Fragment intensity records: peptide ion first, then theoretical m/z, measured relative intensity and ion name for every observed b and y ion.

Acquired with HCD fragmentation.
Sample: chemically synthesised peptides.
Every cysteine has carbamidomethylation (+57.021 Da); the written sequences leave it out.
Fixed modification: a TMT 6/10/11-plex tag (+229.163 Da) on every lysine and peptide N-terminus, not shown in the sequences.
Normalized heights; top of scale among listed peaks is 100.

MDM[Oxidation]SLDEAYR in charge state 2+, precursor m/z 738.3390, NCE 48
175.119;100.00 "y1+"
338.182;13.00 "y2+"
361.211;9.00 "b1+"
409.219;37.01 "y3+"
476.238;18.99 "b2+"
538.262;68.02 "y4+"
653.289;7.00 "y5+"
710.305;4.00 "b4+"
766.373;9.00 "y6+"
853.405;5.00 "y7+"

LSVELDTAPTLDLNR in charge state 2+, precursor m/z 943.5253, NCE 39
175.119;54.98 "y1+"
289.162;10.00 "y2+"
343.254;68.99 "b1+"
402.246;100.00 "y3+"
430.286;56.01 "b2+"
517.273;12.00 "y4+"
529.355;27.00 "b3+"
658.397;58.98 "b4+"
771.481;18.99 "b5+"
828.457;21.00 "y7+"
886.508;58.98 "b6+"
899.495;14.00 "y8+"
987.556;22.00 "b7+"
1000.542;75.00 "y9+"
1058.593;31.01 "b8+"
1115.569;17.00 "y10+"
1228.653;23.00 "y11+"
1256.694;5.00 "b10+"
1357.696;14.00 "y12+"
1456.764;9.00 "y13+"
1543.796;22.00 "y14+"

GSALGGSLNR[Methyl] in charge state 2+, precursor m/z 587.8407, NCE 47
189.135;100.00 "y1+"
287.192;33.01 "b1+"
303.178;5.00 "y2+"
374.224;26.00 "b2+"
416.262;4.00 "y3+"
445.261;48.00 "b3+"
558.345;22.00 "b4+"
560.315;4.00 "y5+"
615.366;17.00 "b5+"
617.337;8.00 "y6+"
672.388;30.00 "b6+"
730.421;4.00 "y7+"
759.420;25.00 "b7+"
801.458;3.00 "y8+"
888.490;2.00 "y9+"

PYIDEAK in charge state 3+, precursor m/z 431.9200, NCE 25
376.276;59.08 "y1+"
402.737;4.54 "y5++"
447.313;59.08 "y2+"
490.286;100.00 "b2+"
576.355;54.54 "y3+"
603.370;4.54 "b3+"
691.382;72.71 "y4+"
804.466;9.09 "y5+"

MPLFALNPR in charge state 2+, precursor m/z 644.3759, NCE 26
175.119;3.00 "y1+"
272.172;8.00 "y2+"
361.211;75.00 "b1+"
386.215;1.00 "y3+"
458.263;2.00 "b2+"
464.274;5.00 "y8++"
499.299;1.00 "y4+"
570.336;4.00 "y5+"
571.348;5.00 "b3+"
717.404;3.00 "y6+"
718.416;7.00 "b4+"
789.453;8.00 "b5+"
830.488;3.00 "y7+"
902.537;7.00 "b6+"
927.541;100.00 "y8+"
1016.580;18.01 "b7+"

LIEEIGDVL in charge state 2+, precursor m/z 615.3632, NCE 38
132.102;6.00 "y1+"
231.170;12.00 "y2+"
343.254;18.99 "b1+"
456.338;23.00 "b2+"
585.381;30.00 "b3+"
714.424;100.00 "b4+"
827.508;13.00 "b5+"
884.529;10.00 "b6+"
999.556;89.99 "b7+"

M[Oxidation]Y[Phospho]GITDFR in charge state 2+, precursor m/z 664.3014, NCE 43
175.119;20.00 "y1+"
322.187;100.00 "y2+"
377.206;2.00 "b1+"
437.214;3.00 "y3+"
538.262;1.00 "y4+"
708.367;2.00 "y6+"
951.397;2.00 "y7+"

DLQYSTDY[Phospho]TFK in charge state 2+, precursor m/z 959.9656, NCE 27
345.197;87.01 "b1+"
376.276;75.00 "y1+"
458.281;62.01 "b2+"
523.344;26.00 "y2+"
586.340;100.00 "b3+"
624.392;20.00 "y3+"
749.403;87.99 "b4+"
787.871;6.00 "y10++"
836.435;33.01 "b5+"
867.422;87.01 "y4+"
937.483;27.00 "b6+"
982.448;22.00 "y5+"
1052.510;87.99 "b7+"
1083.496;29.00 "y6+"
1170.528;58.01 "y7+"
1333.591;43.99 "y8+"
1396.587;9.00 "b9+"
1543.656;15.00 "b10+"
1574.734;24.00 "y10+"